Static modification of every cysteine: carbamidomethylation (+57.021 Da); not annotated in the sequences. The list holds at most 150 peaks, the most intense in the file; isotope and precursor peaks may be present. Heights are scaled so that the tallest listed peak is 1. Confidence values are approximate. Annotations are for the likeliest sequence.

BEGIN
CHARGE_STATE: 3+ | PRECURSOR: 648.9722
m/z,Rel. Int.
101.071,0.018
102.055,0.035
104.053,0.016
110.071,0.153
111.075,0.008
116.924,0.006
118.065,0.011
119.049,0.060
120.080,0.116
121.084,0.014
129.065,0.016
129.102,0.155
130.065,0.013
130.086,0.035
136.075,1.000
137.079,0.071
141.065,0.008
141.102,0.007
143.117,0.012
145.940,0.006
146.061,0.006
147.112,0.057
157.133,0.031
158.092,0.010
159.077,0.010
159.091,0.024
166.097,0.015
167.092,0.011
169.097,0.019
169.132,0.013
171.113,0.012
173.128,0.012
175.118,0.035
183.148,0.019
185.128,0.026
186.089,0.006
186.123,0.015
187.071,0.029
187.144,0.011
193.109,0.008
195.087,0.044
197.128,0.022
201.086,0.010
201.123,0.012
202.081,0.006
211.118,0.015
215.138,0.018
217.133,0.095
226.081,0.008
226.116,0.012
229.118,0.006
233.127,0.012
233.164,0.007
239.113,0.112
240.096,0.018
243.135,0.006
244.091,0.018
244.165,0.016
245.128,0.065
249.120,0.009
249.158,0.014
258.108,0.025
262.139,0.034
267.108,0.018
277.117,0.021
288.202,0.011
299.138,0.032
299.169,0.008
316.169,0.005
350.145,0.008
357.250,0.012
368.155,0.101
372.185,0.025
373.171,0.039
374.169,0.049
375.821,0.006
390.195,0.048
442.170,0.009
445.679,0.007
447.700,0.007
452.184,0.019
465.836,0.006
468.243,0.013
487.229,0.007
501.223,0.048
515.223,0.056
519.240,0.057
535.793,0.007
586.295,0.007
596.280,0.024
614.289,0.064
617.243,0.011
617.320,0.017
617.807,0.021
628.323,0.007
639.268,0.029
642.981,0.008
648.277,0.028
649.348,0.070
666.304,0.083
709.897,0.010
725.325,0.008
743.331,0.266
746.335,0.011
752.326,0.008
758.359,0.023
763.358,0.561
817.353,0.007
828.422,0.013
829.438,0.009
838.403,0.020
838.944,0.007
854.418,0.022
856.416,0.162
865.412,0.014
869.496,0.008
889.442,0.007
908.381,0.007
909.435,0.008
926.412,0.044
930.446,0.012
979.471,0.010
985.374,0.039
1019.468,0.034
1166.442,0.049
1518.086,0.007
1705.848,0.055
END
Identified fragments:
- y(1) +K, 147.112
- y(2) +D, 262.139
- y(3) +Q, 390.195
- y(4) +E, 519.240
- y(5) +F, 666.304
- y(6) +P, 763.358
- y(7) +Y, 926.412
- b(2) +TH, 239.113
- b(3) +E, 368.155
- b(4) +F, 515.223
- b(5) +V, 614.289
- b(6) +E, 743.331
- b(7) +I, 856.416
- b(8) +Y, 1019.468
- y(1)-H2O, 129.102
- y(1)-NH3, 130.086
- y(3)-H2O, 372.185
- y(3)-NH3, 373.171
- y(4)-H2O, 501.223
- y(6)-NH3, 746.335
- b(3)-H2O, 350.145
- b(5)-H2O, 596.280
- b(6)-H2O, 725.325
- b(7)-H2O, 838.403
- a(2), 211.118
- a(4), 487.229
- a(5), 586.295
- a(7), 828.422
- int. VE-CO, 201.123
- int. EI-CO, 215.138
- int. PF-CO, 217.133
- int. VE, 229.118
- int. EQ-H2O, 240.096
- int. EI, 243.135
- int. QD, 244.091
- int. PF, 245.128
- int. EF-CO, 249.120
- int. EQ, 258.108
- int. HE, 267.108
- int. EF, 277.117
- int. PFE, 374.169
- imm(Q), 101.071
- imm(E), 102.055
- imm(H), 110.071
- imm(F), 120.080
- imm(Y), 136.075
- imm(H) isotope, 111.075
- imm(F) isotope, 121.084
- imm(Y) isotope, 137.079
Proposed peptides: {"THEFVEIYYPFEQDK": 0.99}
Modifications: none
Observed mass: 1943.895 Da
Residues the ladder does not order: T1-H2

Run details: Cleavage enzyme: trypsin. Measured on Q Exactive. Fragment peaks have been charge-reduced to 1+ wherever their charge could be determined.